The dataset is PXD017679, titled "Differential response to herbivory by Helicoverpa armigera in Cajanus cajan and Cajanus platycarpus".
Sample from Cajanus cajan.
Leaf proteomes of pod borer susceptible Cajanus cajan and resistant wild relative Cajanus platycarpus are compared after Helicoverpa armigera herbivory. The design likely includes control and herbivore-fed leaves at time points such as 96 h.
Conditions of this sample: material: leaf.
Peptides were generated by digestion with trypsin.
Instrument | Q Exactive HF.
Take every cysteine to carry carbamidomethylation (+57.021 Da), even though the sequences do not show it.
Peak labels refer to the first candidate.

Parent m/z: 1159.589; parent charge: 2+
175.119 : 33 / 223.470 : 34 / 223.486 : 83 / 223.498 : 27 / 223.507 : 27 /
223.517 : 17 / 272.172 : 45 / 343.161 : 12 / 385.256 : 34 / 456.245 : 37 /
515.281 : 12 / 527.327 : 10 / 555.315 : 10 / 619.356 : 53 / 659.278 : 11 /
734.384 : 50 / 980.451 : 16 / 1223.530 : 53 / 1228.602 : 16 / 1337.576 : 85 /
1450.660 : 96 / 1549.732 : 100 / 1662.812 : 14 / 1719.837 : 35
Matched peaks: [(175.119, "y1"), (272.172, "y2"), (385.256, "y3"), (619.356, "y5"), (734.384, "y6"), (980.451, "y8"), (1223.530, "y10"), (1337.576, "y11"), (1450.660, "y12"), (1549.732, "y13"), (1662.812, "y14"), (1719.837, "y15"), (343.161, "int. PSTG"), (456.245, "int. PSTGI"), (555.315, "int. PSTGIV")]
Best candidate: ILSPSTGIVLNNEMDDFSIPR
Probability correct: 99%
Alternative assignments: none
Modifications: none
Elemental formula: C101H164N26O34S
Share of listed intensity explained: 74%
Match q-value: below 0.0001
Organism: Cajanus cajan
Observed mass: 2317.163 Da
Order not shown by the fragments: I1-T6, N12-E13, M14-D15, F17-S18